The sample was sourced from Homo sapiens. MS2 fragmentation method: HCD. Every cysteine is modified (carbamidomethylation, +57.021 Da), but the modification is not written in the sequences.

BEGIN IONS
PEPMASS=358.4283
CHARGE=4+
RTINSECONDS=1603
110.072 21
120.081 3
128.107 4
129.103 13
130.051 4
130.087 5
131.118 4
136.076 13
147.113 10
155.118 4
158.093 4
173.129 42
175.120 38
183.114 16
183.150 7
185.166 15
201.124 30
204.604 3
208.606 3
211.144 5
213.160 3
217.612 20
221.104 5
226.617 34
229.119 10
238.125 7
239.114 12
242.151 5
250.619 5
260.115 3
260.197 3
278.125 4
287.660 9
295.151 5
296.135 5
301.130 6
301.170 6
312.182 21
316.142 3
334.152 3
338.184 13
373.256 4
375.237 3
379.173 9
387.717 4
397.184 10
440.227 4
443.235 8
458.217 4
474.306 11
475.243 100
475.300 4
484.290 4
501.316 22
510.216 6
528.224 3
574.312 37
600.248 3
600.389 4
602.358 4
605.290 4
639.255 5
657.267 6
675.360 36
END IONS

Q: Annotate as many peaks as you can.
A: {"y1+": 175.120, "y2+": 312.182, "y3+": 475.243, "y3++": 238.125, "y4+": 574.312, "y4++": 287.660, "y5+": 675.360, "y5++": 338.184, "y6++": 387.717, "b3+": 296.135, "b4+": 397.184, "b5+": 528.224, "b6+": 657.267, "y1-NH3+": 158.093, "y2-NH3+": 295.151, "y3-NH3+": 458.217, "y7-H2O++": 443.235, "b3-H2O+": 278.125, "b4-H2O+": 379.173, "b5-H2O+": 510.216, "b6-H2O+": 639.255, "int VT-CO": 173.129, "int VT-H2O": 183.114, "int VT": 201.124, "int TH-H2O": 221.104, "int EV": 229.119, "int TH": 239.114, "int YH": 301.130, "immonium H": 110.072, "immonium Y": 136.076}

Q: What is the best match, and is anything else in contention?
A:
1. GTHTMEVTVYHR 99%

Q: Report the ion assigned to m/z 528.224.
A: Ion: b5+. m/z: 528.224. Corresponds to the first 5 residues (GTHTM), charge 1+.

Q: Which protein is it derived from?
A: Melanocyte protein PMEL (PMEL, P40967), residues 180 to 191.